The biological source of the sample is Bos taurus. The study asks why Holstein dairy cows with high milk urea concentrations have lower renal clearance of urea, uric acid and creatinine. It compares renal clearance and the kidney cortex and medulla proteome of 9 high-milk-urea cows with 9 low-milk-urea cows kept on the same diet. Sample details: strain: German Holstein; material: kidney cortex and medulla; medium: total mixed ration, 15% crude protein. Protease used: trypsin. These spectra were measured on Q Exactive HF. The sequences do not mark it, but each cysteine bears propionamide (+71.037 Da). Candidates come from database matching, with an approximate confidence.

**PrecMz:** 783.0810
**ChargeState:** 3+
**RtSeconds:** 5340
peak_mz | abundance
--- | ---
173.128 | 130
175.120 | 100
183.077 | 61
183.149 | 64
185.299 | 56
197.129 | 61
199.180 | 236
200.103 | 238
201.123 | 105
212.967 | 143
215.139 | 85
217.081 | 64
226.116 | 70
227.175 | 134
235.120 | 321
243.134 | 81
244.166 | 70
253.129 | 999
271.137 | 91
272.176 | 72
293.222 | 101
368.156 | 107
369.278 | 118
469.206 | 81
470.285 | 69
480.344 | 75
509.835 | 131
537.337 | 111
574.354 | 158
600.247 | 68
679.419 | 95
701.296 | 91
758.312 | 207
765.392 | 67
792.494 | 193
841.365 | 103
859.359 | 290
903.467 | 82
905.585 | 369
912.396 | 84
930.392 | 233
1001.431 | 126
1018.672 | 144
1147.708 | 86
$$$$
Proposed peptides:
- LLGPGVALALLEAQAATGTMTDPH - 0.99
Chemical formula: C103H171N27O33S
Theoretical neutral mass: 2346.2253 Da
Cleavage: one end was not made by the enzyme
Order taken from the database: G3-V6, A7-A9, A13-Q14, P23-H24
Marked peaks: {"a(2)": 199.180, "internal AQ": 200.103, "internal LE-CO": 215.139, "internal TD": 217.081, "b(2)": 227.175, "y(2)-H2O": 235.120, "internal LE": 243.134, "y(2)": 253.129, "y(3)": 368.156, "y(4)": 469.206, "b(6)": 537.337, "y(5)": 600.247, "y(6)": 701.296, "y(7)": 758.312, "b(9)": 792.494, "y(8)-H2O": 841.365, "y(8)": 859.359, "b(10)": 905.585, "y(9)-H2O": 912.396, "y(9)": 930.392, "y(10)": 1001.431, "b(11)": 1018.672, "b(12)": 1147.708}